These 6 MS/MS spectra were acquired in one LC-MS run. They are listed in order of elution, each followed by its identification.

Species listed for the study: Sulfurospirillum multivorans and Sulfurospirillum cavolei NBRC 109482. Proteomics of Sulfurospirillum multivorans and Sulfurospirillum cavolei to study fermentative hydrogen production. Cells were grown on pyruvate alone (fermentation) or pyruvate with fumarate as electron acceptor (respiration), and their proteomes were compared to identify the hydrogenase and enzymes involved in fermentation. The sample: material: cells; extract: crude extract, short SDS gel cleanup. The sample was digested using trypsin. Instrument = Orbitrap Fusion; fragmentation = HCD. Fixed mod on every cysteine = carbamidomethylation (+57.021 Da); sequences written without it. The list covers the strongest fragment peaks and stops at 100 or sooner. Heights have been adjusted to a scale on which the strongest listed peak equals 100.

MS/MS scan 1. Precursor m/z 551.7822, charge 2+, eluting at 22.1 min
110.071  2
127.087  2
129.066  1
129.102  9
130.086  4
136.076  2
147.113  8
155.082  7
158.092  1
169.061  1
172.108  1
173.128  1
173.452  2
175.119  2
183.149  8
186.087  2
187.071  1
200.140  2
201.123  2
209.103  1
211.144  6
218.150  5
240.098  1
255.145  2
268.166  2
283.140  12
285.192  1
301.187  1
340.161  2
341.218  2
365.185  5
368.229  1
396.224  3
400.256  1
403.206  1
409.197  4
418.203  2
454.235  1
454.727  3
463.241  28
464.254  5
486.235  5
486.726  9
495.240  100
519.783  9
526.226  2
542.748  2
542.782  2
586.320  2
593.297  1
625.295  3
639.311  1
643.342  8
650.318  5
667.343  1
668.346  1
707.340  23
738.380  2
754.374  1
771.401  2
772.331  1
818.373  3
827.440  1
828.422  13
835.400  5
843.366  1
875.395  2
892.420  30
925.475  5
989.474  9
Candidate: IPGQGGEVM[Oxidation]AK
P(correct): 99%
Modifications: oxidation on M9 | Calculated mass: 1101.5488 Da | Neutral mass: 1101.550 Da
Peak identities:
  147.113 y1
  218.150 y2
  365.185 y3
  464.254 y4
  593.297 y5
  650.318 y6
  707.340 y7
  835.400 y8
  418.203 y8++
  892.420 y9
  989.474 y10
  495.240 y10++
  211.144 b2
  268.166 b3
  396.224 b4
  639.311 b7
  738.380 b8
  129.102 y1-H2O
  130.086 y1-NH3
  200.140 y2-H2O
  201.123 y2-NH3
  301.187 y3-CH4SO
  400.256 y4-CH4SO
  586.320 y6-CH4SO
  643.342 y7-CH4SO
  771.401 y8-CH4SO
  818.373 y8-NH3
  409.197 y8-H2O++
  828.422 y9-CH4SO
  875.395 y9-NH3
  925.475 y10-CH4SO
  463.241 y10-CH4SO++
  486.235 y10-H2O++
  486.726 y10-NH3++
  183.149 a2
  368.229 a4
  519.783 precursor-CH4SO++
  542.782 precursor-H2O++
  127.087 int PG-CO
  155.082 int PG
  158.092 int GQ-CO
  169.061 int GE-H2O
  186.087 int GQ
  187.071 int GE
  283.140 int PGQ
  340.161 int PGQG
  526.226 int PGQGGE

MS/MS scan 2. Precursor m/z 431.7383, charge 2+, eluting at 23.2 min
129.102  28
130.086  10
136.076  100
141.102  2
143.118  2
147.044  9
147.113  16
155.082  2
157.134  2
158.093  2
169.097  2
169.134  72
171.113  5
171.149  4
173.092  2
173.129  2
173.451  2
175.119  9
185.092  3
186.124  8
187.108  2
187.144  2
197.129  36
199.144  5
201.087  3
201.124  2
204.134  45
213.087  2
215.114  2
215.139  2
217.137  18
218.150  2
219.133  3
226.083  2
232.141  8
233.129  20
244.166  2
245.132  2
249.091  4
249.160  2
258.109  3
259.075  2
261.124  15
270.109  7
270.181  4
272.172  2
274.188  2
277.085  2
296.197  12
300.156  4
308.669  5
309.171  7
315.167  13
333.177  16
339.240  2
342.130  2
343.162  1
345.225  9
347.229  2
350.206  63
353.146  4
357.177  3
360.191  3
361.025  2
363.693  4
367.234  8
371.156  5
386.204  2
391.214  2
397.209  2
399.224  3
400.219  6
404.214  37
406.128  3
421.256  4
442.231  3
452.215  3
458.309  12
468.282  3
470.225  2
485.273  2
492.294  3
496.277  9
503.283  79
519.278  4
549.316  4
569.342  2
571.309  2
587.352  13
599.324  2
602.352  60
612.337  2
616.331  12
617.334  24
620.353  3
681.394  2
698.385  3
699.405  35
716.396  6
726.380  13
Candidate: YPVVAEGK
P(correct): 99%
Modifications: none | Calculated mass: 861.4596 Da | Protein match: Modulator of drug activity B (SMUL_1411, A0AA86E2E4) | Position in protein: 13-20 | Neutral mass: 861.462 Da
Peak identities:
  147.113 y1
  204.134 y2
  333.177 y3
  404.214 y4
  503.283 y5
  602.352 y6
  699.405 y7
  350.206 y7++
  261.124 b2
  360.191 b3
  129.102 y1-H2O
  130.086 y1-NH3
  186.124 y2-H2O
  187.108 y2-NH3
  315.167 y3-H2O
  386.204 y4-H2O
  485.273 y5-H2O
  681.394 y7-H2O
  233.129 a2
  143.118 int VA-CO
  169.134 int PV-CO
  171.113 int VA
  171.149 int VV-CO
  173.092 int AE-CO
  197.129 int PV
  199.144 int VV
  201.087 int AE
  258.109 int AEG
  270.181 int VVA
  296.197 int PVV
  300.156 int VAE
  357.177 int VAEG
  367.234 int PVVA
  399.224 int VVAE
  496.277 int PVVAE
  136.076 immonium Y

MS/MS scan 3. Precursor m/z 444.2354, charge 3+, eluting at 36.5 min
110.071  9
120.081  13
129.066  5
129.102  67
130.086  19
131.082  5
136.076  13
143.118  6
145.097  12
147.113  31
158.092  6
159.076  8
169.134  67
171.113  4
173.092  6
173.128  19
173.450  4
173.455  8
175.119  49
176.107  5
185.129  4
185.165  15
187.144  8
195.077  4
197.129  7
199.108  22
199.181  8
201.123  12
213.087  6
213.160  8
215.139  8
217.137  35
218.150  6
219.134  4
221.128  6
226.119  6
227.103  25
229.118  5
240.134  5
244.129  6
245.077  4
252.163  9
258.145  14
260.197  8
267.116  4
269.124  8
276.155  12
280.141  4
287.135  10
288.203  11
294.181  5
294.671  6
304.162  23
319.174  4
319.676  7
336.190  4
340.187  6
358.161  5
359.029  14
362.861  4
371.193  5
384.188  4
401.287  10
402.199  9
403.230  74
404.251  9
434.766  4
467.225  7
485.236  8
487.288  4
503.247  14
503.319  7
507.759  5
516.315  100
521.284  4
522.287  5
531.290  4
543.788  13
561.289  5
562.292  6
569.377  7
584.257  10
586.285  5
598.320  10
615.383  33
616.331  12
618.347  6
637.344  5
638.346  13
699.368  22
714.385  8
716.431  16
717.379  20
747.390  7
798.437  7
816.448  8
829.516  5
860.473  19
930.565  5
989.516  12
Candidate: LMPELEDVKEK
P(correct): 99%
Modifications: none | Calculated mass: 1329.6850 Da | Protein match: UDP-glucose 6-dehydrogenase (ugd, A0AA86ANW5) | Position in protein: 368-378 | Neutral mass: 1329.684 Da
Peak identities:
  147.113 y1
  276.155 y2
  404.251 y3
  503.319 y4
  252.163 y4++
  618.347 y5
  747.390 y6
  860.473 y7
  989.516 y8
  543.788 y9++
  362.861 y9+++
  129.102 y1-H2O
  130.086 y1-NH3
  258.145 y2-H2O
  217.137 a2

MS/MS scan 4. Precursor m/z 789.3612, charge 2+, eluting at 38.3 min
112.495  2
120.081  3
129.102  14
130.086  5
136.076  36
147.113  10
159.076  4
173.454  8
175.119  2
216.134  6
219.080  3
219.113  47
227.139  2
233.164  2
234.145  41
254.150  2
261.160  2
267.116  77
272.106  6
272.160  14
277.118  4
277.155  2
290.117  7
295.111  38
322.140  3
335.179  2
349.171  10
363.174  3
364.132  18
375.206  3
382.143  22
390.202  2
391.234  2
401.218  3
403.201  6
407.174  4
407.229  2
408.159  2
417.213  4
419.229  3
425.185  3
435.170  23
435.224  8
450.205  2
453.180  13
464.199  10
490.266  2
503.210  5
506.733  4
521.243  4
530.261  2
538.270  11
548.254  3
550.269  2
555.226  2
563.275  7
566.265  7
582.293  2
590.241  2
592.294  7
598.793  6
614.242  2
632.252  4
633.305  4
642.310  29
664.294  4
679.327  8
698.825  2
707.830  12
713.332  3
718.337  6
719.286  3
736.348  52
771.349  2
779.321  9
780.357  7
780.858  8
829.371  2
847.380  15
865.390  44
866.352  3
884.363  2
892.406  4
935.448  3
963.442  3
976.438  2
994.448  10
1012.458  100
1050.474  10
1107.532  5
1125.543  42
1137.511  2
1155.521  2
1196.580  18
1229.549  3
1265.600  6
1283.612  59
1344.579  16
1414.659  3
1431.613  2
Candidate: YMSALFEGSKDDSK
P(correct): 99%
Modifications: none | Calculated mass: 1576.7079 Da | Protein match: Chemotaxis protein (SMUL_2300, A0AA86DYQ9) | Position in protein: 199-212 | Neutral mass: 1576.708 Da
Peak identities:
  147.113 y1
  234.145 y2
  349.171 y3
  464.199 y4
  592.294 y5
  679.327 y6
  736.348 y7
  865.390 y8
  1012.458 y9
  506.733 y9++
  1125.543 y10
  563.275 y10++
  1196.580 y11
  598.793 y11++
  1283.612 y12
  642.310 y12++
  1414.659 y13
  707.830 y13++
  295.111 b2
  382.143 b3
  453.180 b4
  566.265 b5
  713.332 b6
  1229.549 b11
  1344.579 b12
  1431.613 b13
  129.102 y1-H2O
  130.086 y1-NH3
  216.134 y2-H2O
  718.337 y7-H2O
  847.380 y8-H2O
  994.448 y9-H2O
  1107.532 y10-H2O
  1265.600 y12-H2O
  633.305 y12-H2O++
  698.825 y13-H2O++
  364.132 b3-H2O
  435.170 b4-H2O
  548.254 b5-H2O
  267.116 a2
  425.185 a4
  538.270 a5
  780.357 precursor-H2O++
  159.076 int SA
  219.080 int MS
  233.164 int LF-CO
  254.150 int SAL-H2O
  261.160 int LF
  272.106 int MSA-H2O
  272.160 int SAL
  277.118 int FE
  290.117 int MSA
  390.202 int LFE
  403.201 int MSAL
  419.229 int SALF
  120.081 immonium F
  136.076 immonium Y
  780.858 precursor-H2O++ 13C

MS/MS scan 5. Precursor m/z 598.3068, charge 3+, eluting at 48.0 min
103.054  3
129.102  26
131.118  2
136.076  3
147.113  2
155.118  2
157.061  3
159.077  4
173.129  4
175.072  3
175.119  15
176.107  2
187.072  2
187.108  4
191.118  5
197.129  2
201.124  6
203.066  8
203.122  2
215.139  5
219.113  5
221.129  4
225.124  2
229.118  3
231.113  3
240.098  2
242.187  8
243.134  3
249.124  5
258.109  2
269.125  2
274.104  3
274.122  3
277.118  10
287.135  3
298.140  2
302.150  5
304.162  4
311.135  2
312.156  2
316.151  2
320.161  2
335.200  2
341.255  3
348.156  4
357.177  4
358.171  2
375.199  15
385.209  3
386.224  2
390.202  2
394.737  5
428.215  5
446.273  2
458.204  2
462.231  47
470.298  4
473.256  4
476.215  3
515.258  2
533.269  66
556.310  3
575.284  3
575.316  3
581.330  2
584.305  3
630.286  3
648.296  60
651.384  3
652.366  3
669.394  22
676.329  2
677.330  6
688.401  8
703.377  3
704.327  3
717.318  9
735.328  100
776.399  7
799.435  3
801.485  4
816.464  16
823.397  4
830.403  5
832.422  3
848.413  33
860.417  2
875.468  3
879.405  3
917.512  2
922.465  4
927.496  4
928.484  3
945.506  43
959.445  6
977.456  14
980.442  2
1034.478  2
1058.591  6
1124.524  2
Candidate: LKVEQAFELSDASAER
P(correct): 95%
Other possibilities: KLVEQAFELSDASAER (confidence 5%)
Modifications: none | Calculated mass: 1791.9003 Da | Neutral mass: 1791.899 Da
Peak identities, assuming the first:
  175.119 y1
  304.162 y2
  375.199 y3
  462.231 y4
  533.269 y5
  648.296 y6
  735.328 y7
  848.413 y8
  977.456 y9
  1124.524 y10
  242.187 b2
  341.255 b3
  470.298 b4
  669.394 b6
  335.200 b6++
  816.464 b7
  945.506 b8
  473.256 b8++
  1058.591 b9
  287.135 y2-NH3
  358.171 y3-NH3
  515.258 y5-H2O
  630.286 y6-H2O
  717.318 y7-H2O
  830.403 y8-H2O
  959.445 y9-H2O
  581.330 b5-NH3
  651.384 b6-H2O
  652.366 b6-NH3
  799.435 b7-NH3
  927.496 b8-H2O
  928.484 b8-NH3
  917.512 a8
  159.077 int AS
  173.129 int LS-CO
  175.072 int SD-CO
  187.072 int DA
  191.118 int AF-CO
  201.124 int LS
  203.066 int SD
  215.139 int EL-CO
  219.113 int AF
  225.124 int EL-H2O
  229.118 int VE
  240.098 int EQ-H2O
  243.134 int EL
  258.109 int EQ
  274.104 int SDA
  277.118 int FE
  298.140 int LSD-H2O
  316.151 int LSD
  348.156 int AFE
  357.177 int VEQ
  390.202 int FEL
  428.215 int VEQA
  476.215 int EQAF
Another precursor seems to contribute: FTAVVGDNLMK (2+, m/z 597.81): y1 147.113, b2 249.124, b3 320.161, b6 575.316, y6 677.330, y7 776.399, y8 875.468

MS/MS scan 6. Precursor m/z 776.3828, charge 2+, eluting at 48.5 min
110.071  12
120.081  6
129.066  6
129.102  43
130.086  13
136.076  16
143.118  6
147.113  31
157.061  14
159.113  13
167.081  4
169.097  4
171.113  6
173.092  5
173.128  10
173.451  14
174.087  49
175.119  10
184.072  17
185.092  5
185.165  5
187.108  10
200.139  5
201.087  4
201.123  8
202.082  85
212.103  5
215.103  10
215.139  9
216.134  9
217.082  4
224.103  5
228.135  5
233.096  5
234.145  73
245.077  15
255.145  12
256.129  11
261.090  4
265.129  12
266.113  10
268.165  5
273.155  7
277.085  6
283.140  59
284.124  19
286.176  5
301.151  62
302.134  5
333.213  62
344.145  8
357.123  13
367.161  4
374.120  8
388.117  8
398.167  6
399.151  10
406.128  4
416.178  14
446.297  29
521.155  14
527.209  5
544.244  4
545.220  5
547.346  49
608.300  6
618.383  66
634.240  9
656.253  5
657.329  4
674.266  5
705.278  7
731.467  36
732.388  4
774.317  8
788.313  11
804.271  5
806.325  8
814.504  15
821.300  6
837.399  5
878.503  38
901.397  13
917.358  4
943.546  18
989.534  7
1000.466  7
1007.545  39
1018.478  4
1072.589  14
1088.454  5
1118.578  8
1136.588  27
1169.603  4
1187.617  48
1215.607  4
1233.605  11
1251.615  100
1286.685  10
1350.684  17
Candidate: NSVDEEM[Oxidation]IATIVSK
P(correct): 99%
Modifications: oxidation on M7 | Calculated mass: 1550.7498 Da | Neutral mass: 1550.751 Da
Peak identities:
  147.113 y1
  234.145 y2
  333.213 y3
  446.297 y4
  547.346 y5
  618.383 y6
  731.467 y7
  878.503 y8
  1007.545 y9
  1136.588 y10
  1251.615 y11
  1350.684 y12
  202.082 b2
  301.151 b3
  416.178 b4
  545.220 b5
  674.266 b6
  821.300 b7
  129.102 y1-H2O
  130.086 y1-NH3
  216.134 y2-H2O
  814.504 y8-CH4SO
  943.546 y9-CH4SO
  989.534 y9-H2O
  1072.589 y10-CH4SO
  1118.578 y10-H2O
  1187.617 y11-CH4SO
  1233.605 y11-H2O
  1286.685 y12-CH4SO
  184.072 b2-H2O
  283.140 b3-H2O
  284.124 b3-NH3
  398.167 b4-H2O
  399.151 b4-NH3
  527.209 b5-H2O
  656.253 b6-H2O
  804.271 b7-NH3
  917.358 b8-NH3
  1088.454 b10-H2O
  174.087 a2
  273.155 a3
  159.113 int SV-CO
  169.097 int SV-H2O
  173.092 int AT
  187.108 int SV
  215.103 int VD
  215.139 int TI
  217.082 int DE-CO
  245.077 int DE
  268.165 int IAT-H2O
  277.085 int EM[Oxidation]
  286.176 int IAT
  302.134 int SVD
  344.145 int VDE
  374.120 int DEE
  388.117 int EEM[Oxidation]-H2O
  406.128 int EEM[Oxidation]
  521.155 int DEEM[Oxidation]